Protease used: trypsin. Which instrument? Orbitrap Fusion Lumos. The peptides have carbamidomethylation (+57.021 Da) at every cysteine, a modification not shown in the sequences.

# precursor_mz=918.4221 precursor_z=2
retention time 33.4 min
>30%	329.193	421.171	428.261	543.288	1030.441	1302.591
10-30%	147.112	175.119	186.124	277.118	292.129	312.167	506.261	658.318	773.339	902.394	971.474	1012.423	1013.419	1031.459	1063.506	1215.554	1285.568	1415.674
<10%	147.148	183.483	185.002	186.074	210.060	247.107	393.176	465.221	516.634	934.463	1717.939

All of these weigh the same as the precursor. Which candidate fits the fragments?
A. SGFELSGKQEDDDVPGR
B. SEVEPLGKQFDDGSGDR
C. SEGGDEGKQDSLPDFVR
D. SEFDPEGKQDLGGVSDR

Best fit: A
For the b and y ions, the match counts are 14 for A, 1 for B, 1 for C and 1 for D.

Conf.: near certain
Peak labels: 428.261 (y4); 329.193 (y3); 1302.591 (y12); 543.288 (y5); 1030.441 (y9); 421.171 (b4); 292.129 (b3); 1215.554 (y11); 277.118 (internal FE); 658.318 (y6); 1013.419 (y9-NH3); 175.119 (y1); 1415.674 (y13); 773.339 (y7); 1063.506 (b10); 312.167 (y3-NH3); 1285.568 (y12-NH3); 186.124 (internal GK); 1012.423 (y9-H2O); 934.463 (b9); 393.176 (a4)